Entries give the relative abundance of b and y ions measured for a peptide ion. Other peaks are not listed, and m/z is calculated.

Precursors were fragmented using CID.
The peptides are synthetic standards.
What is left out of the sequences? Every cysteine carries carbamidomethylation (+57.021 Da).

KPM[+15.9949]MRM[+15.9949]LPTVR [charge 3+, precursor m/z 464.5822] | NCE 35
632.322;9999 (y10²⁺),
583.796;1123 (y9²⁺),
472.288;665 (y4),
609.314;460 (b10²⁺),
585.372;361 (y5),
444.758;306 (y7²⁺),
404.187;298 (b6²⁺),
175.119;255 (y1),
236.648;131 (y4²⁺),
330.670;116 (b5²⁺),
226.155;109 (b2),
510.278;104 (y8²⁺),
559.780;92 (b9²⁺),
660.332;56 (b5),
732.407;56 (y6),
375.235;40 (y3),
274.187;35 (y2),
293.190;22 (y5²⁺),
460.729;18 (b7²⁺),
504.231;15 (b4),
252.619;14 (b4²⁺),
187.099;14 (b3²⁺),
188.121;1 (y3²⁺)

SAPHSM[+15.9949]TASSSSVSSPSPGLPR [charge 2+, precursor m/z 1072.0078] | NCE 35
723.415;9999 (y7),
897.479;8398 (y9),
1344.675;5082 (y14),
810.447;4179 (y8),
539.330;3872 (y5),
1420.601;3327 (b15),
1257.643;3303 (y13),
1246.537;3222 (b13),
1170.611;3147 (y12),
1750.828;2839 (y18),
1516.760;2680 (y16),
1415.713;2457 (y15),
996.547;2363 (y10),
1083.579;2191 (y11),
1604.686;1949 (b17),
1871.844;1938 (b20),
1333.569;1753 (b14),
1517.654;1752 (b16),
799.340;1661 (b8),
1663.796;1277 (y17),
973.404;975 (b10),
886.372;950 (b9),
728.303;790 (b7),
1060.436;654 (b11),
627.255;652 (b6),
1147.468;593 (b12),
393.188;563 (b4),
1887.886;536 (y19),
480.220;505 (b5),
626.362;488 (y6),
944.447;457 (y19²⁺),
875.917;263 (y18²⁺),
879.884;243 (b19²⁺),
1028.492;211 (y21²⁺),
442.277;159 (y4),
1758.760;109 (b19),
385.256;87 (y3),
1701.738;85 (b18),
832.401;70 (y17²⁺),
708.360;63 (y15²⁺),
1984.939;56 (y20),
542.293;36 (y11²⁺),
629.325;34 (y13²⁺),
574.238;33 (b12²⁺),
759.330;26 (b16²⁺)

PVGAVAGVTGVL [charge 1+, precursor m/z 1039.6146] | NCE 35
908.520;9999 (b11),
651.382;3723 (b8),
809.452;3418 (b10),
752.430;2463 (b9),
552.314;1687 (b7),
495.293;1323 (b6),
424.255;1182 (b5),
616.366;587 (y7),
325.187;424 (b4),
843.493;204 (y10),
715.435;168 (y8),
545.329;60 (y6),
786.472;48 (y9),
389.239;46 (y4),
942.562;19 (y11),
488.308;15 (y5)

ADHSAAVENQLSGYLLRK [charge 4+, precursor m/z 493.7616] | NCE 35
660.867;9999 (y11²⁺),
596.346;9091 (y10²⁺),
652.305;6464 (b7),
475.295;4946 (y8²⁺),
553.237;3335 (b6),
473.937;2494 (y12³⁺),
418.753;2130 (y7²⁺),
326.656;2063 (b7²⁺),
440.914;1954 (y11³⁺),
391.177;1908 (b8²⁺),
539.324;1888 (y9²⁺),
710.401;1526 (y12²⁺),
512.228;1338 (b10²⁺),
397.900;1201 (y10³⁺),
448.199;787 (b9²⁺),
482.199;619 (b5),
781.348;574 (b8),
781.438;574 (y14²⁺),
277.122;471 (b6²⁺),
568.770;324 (b11²⁺),
375.237;282 (y6²⁺),
634.334;242 (y17³⁺),
692.445;218 (y5),
359.885;128 (y9³⁺),
416.298;97 (y3),
411.162;89 (b4),
346.726;79 (y5²⁺),
609.311;78 (b17³⁺),
612.286;67 (b12²⁺),
324.130;56 (b3),
529.382;53 (y4),
745.920;52 (y13²⁺),
187.071;41 (b2),
265.195;36 (y4²⁺),
241.603;34 (b5²⁺),
231.487;33 (y5³⁺),
778.871;32 (b15²⁺),
836.499;28 (y7),
895.390;23 (b9),
950.997;17 (y17²⁺),
147.113;13 (y1),
949.583;13 (y8),
893.484;11 (y16²⁺),
640.797;6 (b13²⁺),
722.329;4 (b14²⁺),
208.653;3 (y3²⁺)